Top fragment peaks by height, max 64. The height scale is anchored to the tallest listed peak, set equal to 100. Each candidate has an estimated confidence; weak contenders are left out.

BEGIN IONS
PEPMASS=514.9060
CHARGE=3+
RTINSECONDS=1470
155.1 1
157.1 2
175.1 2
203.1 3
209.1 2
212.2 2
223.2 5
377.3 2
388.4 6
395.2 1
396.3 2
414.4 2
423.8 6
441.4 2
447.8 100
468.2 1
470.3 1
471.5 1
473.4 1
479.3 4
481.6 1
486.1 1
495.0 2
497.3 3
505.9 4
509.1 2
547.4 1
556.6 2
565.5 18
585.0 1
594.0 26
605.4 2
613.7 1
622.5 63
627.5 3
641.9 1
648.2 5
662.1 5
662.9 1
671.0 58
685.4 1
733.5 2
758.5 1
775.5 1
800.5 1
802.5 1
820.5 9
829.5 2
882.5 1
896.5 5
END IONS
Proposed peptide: SDPGGPWAGTGDGRGR 99%
PTMs: none; Formula: C63H95N23O23; Calculated monoisotopic mass: 1541.6971 Da; Share of listed intensity explained: 77%; Cleavages seen: 6 of 15; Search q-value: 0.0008; Precursor neutral mass: 1541.696 Da; Residues the ladder does not order: S1-D2, P6-W7, A8-D12, G13-R16
Ions assigned:
b2	203.1
y4++	223.2
y9++	423.8
y14+++	447.8
prec-H2O+++	509.1
y11++	565.5
y12++	594.0
y13++	622.5
y14-H2O++	662.1
y14++	671.0
y9-NH3	829.5

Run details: The sample: run type: fraction series; organism: Candidatus Nanohaloarchaeum antarcticus with Halorubrum lacusprofundi (enrichment co-culture); material: cells (whole cell protein extract); extract: SDS-PAGE gel slice, in-gel trypsin digest; fraction: gel slice 175-315 kDa. Cleaved with trypsin. Acquisition instrument: Orbitrap Fusion Lumos. The fragment scans are low resolution (about ±0.5 m/z).